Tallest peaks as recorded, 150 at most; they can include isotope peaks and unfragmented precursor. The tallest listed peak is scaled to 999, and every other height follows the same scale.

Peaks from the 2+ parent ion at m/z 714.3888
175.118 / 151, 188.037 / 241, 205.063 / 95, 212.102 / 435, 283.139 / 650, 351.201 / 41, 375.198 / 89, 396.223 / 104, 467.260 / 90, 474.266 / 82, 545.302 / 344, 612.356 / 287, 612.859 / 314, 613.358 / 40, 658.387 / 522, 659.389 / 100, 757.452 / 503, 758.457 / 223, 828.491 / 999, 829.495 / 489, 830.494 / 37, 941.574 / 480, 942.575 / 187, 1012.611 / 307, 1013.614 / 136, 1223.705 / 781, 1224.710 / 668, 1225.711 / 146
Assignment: GM(ox)PNALAVLAVAER
Match probability: 99%
Mods: oxidation on M2 | Error: +2.0 ppm | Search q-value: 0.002 | Precursor neutral mass: 1426.763 Da | Order not shown by the fragments: G1-M2, P3-N4, A12-E13
Peak annotations: 828.49 -> y8, 1223.71 -> y12, 1224.71 -> y12 isotope, 283.14 -> internal-PNA, 658.39 -> y6, 757.45 -> y7, 829.50 -> y8 isotope, 941.57 -> y9, 212.10 -> internal-PN, 545.30 -> y5, 612.86 -> y12^2+ isotope, 1012.61 -> y10, 612.36 -> y12^2+, 758.46 -> y7 isotope, 942.58 -> y9 isotope, 175.12 -> y1, 1225.71 -> y12 2nd isotope, 1013.61 -> y10 isotope, 396.22 -> internal-PNAL, 659.39 -> y6 isotope, 205.06 -> b2, 467.26 -> internal-PNALA, 375.20 -> y3, 474.27 -> y4, 613.36 -> y12^2+ 2nd isotope, 830.49 -> y8 2nd isotope

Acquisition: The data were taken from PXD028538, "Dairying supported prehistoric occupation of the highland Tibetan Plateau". Sample conditions: extract: SP3 protein extraction, tryptic peptides. The protein sample was treated with trypsin for digestion. The mass spectrometer used for acquisition was Q Exactive.